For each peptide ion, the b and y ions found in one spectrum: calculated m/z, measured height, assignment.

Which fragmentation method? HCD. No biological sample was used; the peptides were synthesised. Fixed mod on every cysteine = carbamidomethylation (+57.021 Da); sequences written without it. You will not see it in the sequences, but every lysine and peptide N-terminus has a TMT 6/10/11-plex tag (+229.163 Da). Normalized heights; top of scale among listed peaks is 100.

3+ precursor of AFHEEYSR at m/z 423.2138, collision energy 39
#1 m/z 175.119: 23 y1
#2 m/z 262.151: 10 y2
#3 m/z 293.171: 19 b3++
#4 m/z 301.207: 62 b1
#5 m/z 357.692: 11 b4++
#6 m/z 410.683: 7 y6++
#7 m/z 422.214: 7 b5++
#8 m/z 425.214: 25 y3
#9 m/z 448.276: 100 b2
#10 m/z 484.217: 1 y7++
#11 m/z 554.257: 24 y4
#12 m/z 585.335: 10 b3
#13 m/z 683.299: 28 y5
#14 m/z 820.358: 2 y6

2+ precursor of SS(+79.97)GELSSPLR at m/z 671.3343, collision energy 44
#1 m/z 175.119: 100 y1
#2 m/z 288.203: 3 y2
#3 m/z 317.202: 25 b1
#4 m/z 385.256: 22 y3
#5 m/z 472.288: 13 y4
#6 m/z 559.320: 10 y5
#7 m/z 670.265: 12 b4
#8 m/z 672.404: 18 y6
#9 m/z 783.349: 3 b5
#10 m/z 858.468: 6 y8

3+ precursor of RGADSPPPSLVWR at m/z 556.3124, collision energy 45
#1 m/z 175.119: 31 y1
#2 m/z 193.639: 5 b1++
#3 m/z 222.150: 6 b2++
#4 m/z 257.669: 6 b3++
#5 m/z 315.182: 100 b4++
#6 m/z 358.698: 19 b5++
#7 m/z 361.198: 8 y2
#8 m/z 379.221: 2 y6++
#9 m/z 386.271: 4 b1
#10 m/z 407.224: 21 b6++
#11 m/z 427.748: 3 y7++
#12 m/z 443.293: 1 b2
#13 m/z 455.751: 9 b7++
#14 m/z 460.267: 4 y3
#15 m/z 504.277: 2 b8++
#16 m/z 514.330: 7 b3
#17 m/z 547.793: 3 b9++
#18 m/z 573.351: 5 y4
#19 m/z 629.357: 29 b4
#20 m/z 660.383: 11 y5
#21 m/z 716.389: 7 b5
#22 m/z 757.436: 38 y6
#23 m/z 854.488: 24 y7
#24 m/z 951.541: 5 y8
#25 m/z 1038.573: 6 y9
#26 m/z 1094.579: 1 b9

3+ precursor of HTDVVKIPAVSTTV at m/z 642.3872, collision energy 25
#1 m/z 118.086: 2 y1
#2 m/z 219.134: 24 y2
#3 m/z 320.182: 4 y3
#4 m/z 341.690: 2 b4++
#5 m/z 367.229: 1 b1
#6 m/z 391.224: 3 b5++
#7 m/z 407.214: 4 y4
#8 m/z 506.282: 2 y5
#9 m/z 569.853: 17 b6++
#10 m/z 583.304: 2 b3
#11 m/z 626.395: 100 b7++
#12 m/z 674.372: 14 y7
#13 m/z 674.921: 1 b8++
#14 m/z 682.372: 2 b4
#15 m/z 710.440: 17 b9++
#16 m/z 759.974: 40 b10++
#17 m/z 787.456: 2 y8
#18 m/z 803.490: 21 b11++
#19 m/z 854.014: 20 b12++
#20 m/z 904.538: 4 b13++

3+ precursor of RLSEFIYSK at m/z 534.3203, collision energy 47
#1 m/z 193.639: 15 b1++
#2 m/z 250.181: 2 b2++
#3 m/z 293.697: 13 b3++
#4 m/z 358.219: 87 b4++
#5 m/z 376.276: 49 y1
#6 m/z 386.271: 15 b1
#7 m/z 431.753: 26 b5++
#8 m/z 463.308: 100 y2
#9 m/z 488.295: 7 b6++
#10 m/z 499.355: 3 b2
#11 m/z 586.387: 9 b3
#12 m/z 626.371: 63 y3
#13 m/z 715.430: 53 b4
#14 m/z 739.455: 9 y4
#15 m/z 862.498: 28 b5
#16 m/z 975.582: 4 b6

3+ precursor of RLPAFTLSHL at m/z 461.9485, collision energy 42
#1 m/z 132.102: 9 y1
#2 m/z 193.639: 20 b1++
#3 m/z 250.181: 3 b2++
#4 m/z 269.161: 32 y2
#5 m/z 298.708: 5 b3++
#6 m/z 334.226: 26 b4++
#7 m/z 356.193: 10 y3
#8 m/z 386.271: 16 b1
#9 m/z 407.760: 51 b5++
#10 m/z 458.284: 100 b6++
#11 m/z 469.277: 3 y4
#12 m/z 499.355: 6 b2
#13 m/z 514.826: 33 b7++
#14 m/z 558.342: 16 b8++
#15 m/z 570.325: 2 y5
#16 m/z 667.445: 13 b4
#17 m/z 814.514: 13 b5
#18 m/z 915.561: 24 b6
#19 m/z 1028.645: 3 b7
#20 m/z 1115.677: 2 b8

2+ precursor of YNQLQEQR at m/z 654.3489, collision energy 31
#1 m/z 175.119: 40 y1
#2 m/z 303.178: 100 y2
#3 m/z 393.234: 24 b1
#4 m/z 432.220: 4 y3
#5 m/z 507.276: 16 b2
#6 m/z 560.279: 12 y4
#7 m/z 635.335: 40 b3
#8 m/z 673.363: 8 y5
#9 m/z 748.419: 44 b4
#10 m/z 801.421: 12 y6
#11 m/z 876.478: 44 b5
#12 m/z 915.464: 32 y7
#13 m/z 1005.520: 68 b6
#14 m/z 1133.579: 24 b7

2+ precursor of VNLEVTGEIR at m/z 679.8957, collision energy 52
#1 m/z 175.119: 100 y1
#2 m/z 288.161: 6 y5++
#3 m/z 288.203: 55 y2
#4 m/z 329.239: 47 b1
#5 m/z 417.246: 1 y3
#6 m/z 443.282: 90 b2
#7 m/z 474.267: 4 y4
#8 m/z 556.366: 38 b3
#9 m/z 575.315: 4 y5
#10 m/z 674.383: 5 y6
#11 m/z 685.408: 57 b4
#12 m/z 784.477: 5 b5
#13 m/z 803.426: 2 y7
#14 m/z 885.524: 1 b6
#15 m/z 916.510: 1 y8

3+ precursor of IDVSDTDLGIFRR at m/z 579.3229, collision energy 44
#1 m/z 175.119: 57 y1
#2 m/z 239.648: 2 y3++
#3 m/z 296.190: 5 y4++
#4 m/z 324.701: 9 y5++
#5 m/z 331.220: 2 y2
#6 m/z 343.254: 19 b1
#7 m/z 381.243: 57 y6++
#8 m/z 438.756: 3 y7++
#9 m/z 458.281: 100 b2
#10 m/z 478.288: 4 y3
#11 m/z 489.280: 11 y8++
#12 m/z 557.350: 30 b3
#13 m/z 590.309: 1 y10++
#14 m/z 591.373: 2 y4
#15 m/z 639.844: 4 y11++
#16 m/z 644.382: 15 b4
#17 m/z 648.394: 9 y5
#18 m/z 759.409: 38 b5
#19 m/z 761.478: 5 y6
#20 m/z 781.425: 1 b12++
#21 m/z 860.456: 5 b6
#22 m/z 975.483: 21 b7
#23 m/z 1145.589: 3 b9